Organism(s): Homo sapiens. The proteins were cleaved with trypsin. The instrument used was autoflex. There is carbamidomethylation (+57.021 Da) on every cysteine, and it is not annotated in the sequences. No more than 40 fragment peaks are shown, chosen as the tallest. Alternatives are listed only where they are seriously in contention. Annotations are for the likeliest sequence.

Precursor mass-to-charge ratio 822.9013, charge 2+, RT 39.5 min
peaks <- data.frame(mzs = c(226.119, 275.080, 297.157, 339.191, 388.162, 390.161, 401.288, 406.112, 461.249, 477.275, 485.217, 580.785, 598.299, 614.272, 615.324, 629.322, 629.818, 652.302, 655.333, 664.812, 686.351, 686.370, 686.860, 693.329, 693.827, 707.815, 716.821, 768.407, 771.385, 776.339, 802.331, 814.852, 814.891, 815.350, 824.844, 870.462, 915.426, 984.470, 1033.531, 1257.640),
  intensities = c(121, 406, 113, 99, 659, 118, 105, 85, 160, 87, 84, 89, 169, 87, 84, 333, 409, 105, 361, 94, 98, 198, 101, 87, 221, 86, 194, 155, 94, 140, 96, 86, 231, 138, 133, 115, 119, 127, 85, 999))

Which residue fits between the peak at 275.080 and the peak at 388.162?
Spacing 113.082 -> leucine or isoleucine (L/I), residue mass 113.084.

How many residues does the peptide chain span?
Number of residues: 13.

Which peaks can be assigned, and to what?
461.249 = y3 +WQK | 598.299 = y4 +H | 655.333 = y5 +G | 768.407 = y6 +L | 580.785 = y9++ +QYT | 1257.640 = y10 +P | 629.322 = y10++ | 275.080 = b2 +NC | 388.162 = b3 +I | 485.217 = b4 +P | 776.339 = b6 +QY | 226.119 = int PQ

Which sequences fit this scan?
NCIPQYTLGHWQK (99%)